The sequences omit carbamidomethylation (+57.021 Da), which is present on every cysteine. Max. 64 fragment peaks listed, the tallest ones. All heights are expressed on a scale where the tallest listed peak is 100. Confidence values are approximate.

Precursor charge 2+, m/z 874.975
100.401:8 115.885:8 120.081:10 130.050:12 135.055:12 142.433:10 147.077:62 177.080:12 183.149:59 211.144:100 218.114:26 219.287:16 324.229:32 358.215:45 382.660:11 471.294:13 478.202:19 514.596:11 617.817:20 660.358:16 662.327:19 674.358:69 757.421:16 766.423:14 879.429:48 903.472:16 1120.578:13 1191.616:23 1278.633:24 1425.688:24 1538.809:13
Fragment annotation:
* 120.081 = immonium F
* 130.050 = y1-NH3
* 147.077 = y1
* 183.149 = a2
* 211.144 = b2
* 218.114 = y2
* 324.229 = b3
* 358.215 = internal PLF
* 471.294 = b4
* 478.202 = internal PHNE
* 662.327 = internal PHNEIA
* 674.358 = b13²⁺
* 757.421 = b8
* 766.423 = b15²⁺
* 879.429 = y8
* 1120.578 = y11
* 1191.616 = y12
* 1278.633 = y13
* 1425.688 = y14
* 1538.809 = y15
Candidate: IPLFSAAGLPHNEIAAQ [very strong, 99%]
Mods: none
Calculated mass: 1747.9257 Da
Bonds covered: 10 of 16
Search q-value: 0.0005
Measured neutral mass: 1747.935 Da

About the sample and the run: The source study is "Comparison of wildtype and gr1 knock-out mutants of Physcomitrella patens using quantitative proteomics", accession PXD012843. Biological source: Physcomitrium patens. Recorded for this sample: material: protonema; treatment: high light; time: 1 h; mixed genotypes: wild type background (plastid roGFP2 sensor line) and gr1 knockout. Proteolysis was carried out with trypsin. Measured on Q Exactive (HCD).